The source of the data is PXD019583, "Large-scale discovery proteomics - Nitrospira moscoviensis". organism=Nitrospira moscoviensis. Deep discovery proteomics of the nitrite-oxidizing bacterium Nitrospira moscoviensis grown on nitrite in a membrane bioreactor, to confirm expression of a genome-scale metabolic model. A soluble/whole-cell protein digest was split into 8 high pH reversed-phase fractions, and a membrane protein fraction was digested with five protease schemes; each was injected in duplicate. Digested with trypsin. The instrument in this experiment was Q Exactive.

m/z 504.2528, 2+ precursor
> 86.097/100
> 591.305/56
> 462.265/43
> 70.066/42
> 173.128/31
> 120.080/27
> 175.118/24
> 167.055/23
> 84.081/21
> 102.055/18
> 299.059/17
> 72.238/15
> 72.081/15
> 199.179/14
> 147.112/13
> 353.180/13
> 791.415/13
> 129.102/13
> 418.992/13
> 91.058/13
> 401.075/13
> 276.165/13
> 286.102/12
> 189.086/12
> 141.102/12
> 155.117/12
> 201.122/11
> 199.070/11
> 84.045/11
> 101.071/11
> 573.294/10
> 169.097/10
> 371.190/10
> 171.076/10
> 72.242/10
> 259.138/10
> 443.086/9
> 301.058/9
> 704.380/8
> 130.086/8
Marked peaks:
| m/z | ion |
|---|---|
| 175.12 | y1 |
| 276.17 | y2 |
| 462.27 | y4 |
| 591.31 | y5 |
| 791.42 | y7 |
| 259.14 | y2-NH3 |
| 573.29 | y5-H2O |
| 199.07 | b2-H2O |
| 286.10 | b3-H2O |
| 102.06 | a1 |
| 189.09 | a2 |
| 173.13 | internal-SI-CO |
| 201.12 | internal-SI |
| 72.08 | imm(V) |
| 84.05 | imm(E-H2O) |
| 86.10 | imm(L/I) |
Proposed peptide: ESSIESVTR (0.99)
Modifications: none
Molecular formula: C40H70N12O18
Theoretical neutral mass: 1006.4931 Da
Protein match: Putative Peptidase M16 (NITMOv2_4602, A0A0K2GJE6)
Protein positions: 214-222
Precursor neutral mass: 1006.491 Da
Residues the ladder does not order: E1-S2, S3-I4, S6-V7